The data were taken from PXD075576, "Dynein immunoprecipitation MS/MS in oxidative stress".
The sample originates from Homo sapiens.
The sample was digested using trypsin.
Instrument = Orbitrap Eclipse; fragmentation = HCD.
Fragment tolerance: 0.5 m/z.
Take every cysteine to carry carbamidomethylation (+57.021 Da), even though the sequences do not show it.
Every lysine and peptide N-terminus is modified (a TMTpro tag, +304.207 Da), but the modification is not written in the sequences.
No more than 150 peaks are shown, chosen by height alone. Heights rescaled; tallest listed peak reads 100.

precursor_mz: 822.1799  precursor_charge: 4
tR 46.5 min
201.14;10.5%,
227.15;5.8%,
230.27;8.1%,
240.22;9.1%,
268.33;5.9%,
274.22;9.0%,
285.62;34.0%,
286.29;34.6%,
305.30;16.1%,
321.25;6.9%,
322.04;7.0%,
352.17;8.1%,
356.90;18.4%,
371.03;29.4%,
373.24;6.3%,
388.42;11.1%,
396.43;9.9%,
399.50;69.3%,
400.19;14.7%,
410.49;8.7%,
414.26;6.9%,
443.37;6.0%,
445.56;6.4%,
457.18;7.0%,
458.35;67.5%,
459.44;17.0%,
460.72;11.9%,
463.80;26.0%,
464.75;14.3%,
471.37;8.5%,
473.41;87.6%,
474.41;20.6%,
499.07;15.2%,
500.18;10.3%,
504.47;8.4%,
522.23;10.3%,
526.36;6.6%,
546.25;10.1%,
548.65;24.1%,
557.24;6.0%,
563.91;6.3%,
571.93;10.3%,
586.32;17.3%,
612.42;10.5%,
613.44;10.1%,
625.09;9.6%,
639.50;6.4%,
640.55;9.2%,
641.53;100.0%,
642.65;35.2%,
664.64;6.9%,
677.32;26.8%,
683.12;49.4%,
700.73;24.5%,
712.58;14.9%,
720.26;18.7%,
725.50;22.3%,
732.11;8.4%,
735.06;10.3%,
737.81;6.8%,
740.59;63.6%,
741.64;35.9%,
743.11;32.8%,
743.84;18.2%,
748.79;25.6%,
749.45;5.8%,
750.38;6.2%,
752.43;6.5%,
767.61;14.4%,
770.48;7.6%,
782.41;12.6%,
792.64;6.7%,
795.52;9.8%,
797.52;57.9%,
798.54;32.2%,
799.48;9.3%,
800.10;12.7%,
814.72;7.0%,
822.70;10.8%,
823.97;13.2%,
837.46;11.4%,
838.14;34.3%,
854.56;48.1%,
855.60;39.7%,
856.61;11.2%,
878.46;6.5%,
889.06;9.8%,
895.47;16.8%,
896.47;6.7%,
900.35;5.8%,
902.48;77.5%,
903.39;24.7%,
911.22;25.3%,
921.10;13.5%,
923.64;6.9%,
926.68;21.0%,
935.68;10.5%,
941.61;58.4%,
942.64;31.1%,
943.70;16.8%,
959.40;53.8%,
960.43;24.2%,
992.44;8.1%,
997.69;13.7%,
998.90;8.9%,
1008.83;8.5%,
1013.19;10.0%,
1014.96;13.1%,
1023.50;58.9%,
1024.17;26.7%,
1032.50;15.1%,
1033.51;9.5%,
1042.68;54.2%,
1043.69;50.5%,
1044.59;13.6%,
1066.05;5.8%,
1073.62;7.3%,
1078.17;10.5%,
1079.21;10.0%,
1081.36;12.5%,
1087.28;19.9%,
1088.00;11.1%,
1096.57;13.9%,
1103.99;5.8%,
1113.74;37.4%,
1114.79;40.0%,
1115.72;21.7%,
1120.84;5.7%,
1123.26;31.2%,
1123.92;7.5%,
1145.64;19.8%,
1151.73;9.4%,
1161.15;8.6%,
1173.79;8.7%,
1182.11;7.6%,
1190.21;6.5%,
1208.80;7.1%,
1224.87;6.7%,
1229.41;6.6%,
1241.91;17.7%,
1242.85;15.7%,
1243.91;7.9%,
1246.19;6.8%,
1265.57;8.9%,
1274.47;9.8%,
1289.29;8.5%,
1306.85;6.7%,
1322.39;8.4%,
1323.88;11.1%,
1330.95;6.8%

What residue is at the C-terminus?
Arginine, i.e. R.

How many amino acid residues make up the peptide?
It contains 26 residues.

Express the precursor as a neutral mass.
(m/z − 1.00728) × 4 = 3284.690 Da.

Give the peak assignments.
274.22 [y2+]; 399.50 [y7++ or b6++]; 458.35 [y4+]; 459.44 [y4+ M+1]; 471.37 [y9++]; 473.41 [b2+]; 474.41 [b2+ M+1]; 586.32 [y5+]; 641.53 [b4+]; 642.65 [b4+ M+1]; 712.58 [a5+]; 740.59 [b5+]; 741.64 [b5+ M+1]; 797.52 [y7+]; 798.54 [y7+ M+1]; 854.56 [y8+]; 923.64 [y9-H2O+]; 926.68 [b7+]; 941.61 [y9+]; 942.64 [y9+ M+1]; 959.40 [b13++]; 997.69 [b8+]; 1023.50 [y16++ or b14++]; 1042.68 [y10+]; 1087.28 [b15++]; 1113.74 [y11+]

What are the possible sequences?
* PAPAVGEAEDKENQQATSGPNQPSVR 99%

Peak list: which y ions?
y2, y4, y5, y7, y8, y9, y10 and y11.

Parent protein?
Y-box-binding protein 3 (YBX3, P16989), residues 301 to 326.